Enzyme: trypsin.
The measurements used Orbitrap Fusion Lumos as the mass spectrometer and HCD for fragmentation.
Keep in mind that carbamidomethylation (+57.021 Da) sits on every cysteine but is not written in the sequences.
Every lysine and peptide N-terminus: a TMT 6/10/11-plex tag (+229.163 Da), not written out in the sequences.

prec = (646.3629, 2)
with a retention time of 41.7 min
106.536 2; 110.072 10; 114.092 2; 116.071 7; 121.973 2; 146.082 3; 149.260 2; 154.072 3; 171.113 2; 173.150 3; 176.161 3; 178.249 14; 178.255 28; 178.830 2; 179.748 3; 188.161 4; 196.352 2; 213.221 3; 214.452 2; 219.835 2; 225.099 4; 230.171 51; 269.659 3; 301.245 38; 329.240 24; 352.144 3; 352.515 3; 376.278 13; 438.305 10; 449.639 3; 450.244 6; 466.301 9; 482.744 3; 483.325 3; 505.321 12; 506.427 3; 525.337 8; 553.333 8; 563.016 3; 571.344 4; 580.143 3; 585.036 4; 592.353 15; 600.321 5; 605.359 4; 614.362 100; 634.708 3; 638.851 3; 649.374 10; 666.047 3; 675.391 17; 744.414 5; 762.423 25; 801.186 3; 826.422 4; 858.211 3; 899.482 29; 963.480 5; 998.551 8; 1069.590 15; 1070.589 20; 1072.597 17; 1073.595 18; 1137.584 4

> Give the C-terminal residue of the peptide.
Lysine (K)

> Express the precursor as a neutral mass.
Multiplying (m/z − 1.00728) by 2 gives a neutral mass of 1290.711 Da.

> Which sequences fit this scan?
VHSM[+15.9949]SEK
P(correct): 99%
Other contenders: -

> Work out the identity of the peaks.
p-CH4SO^2+ 614.362; cleaved tag 230.171; a1 301.245; y6-CH4SO 899.482; y5-CH4SO 762.423; b1 329.240; y4-CH4SO 675.391; y3 592.353; y1 376.278; y2 505.321; immonium H 110.072; a2 438.305; b2 466.301; b3 553.333; a3 525.337; y6 963.480; y5 826.422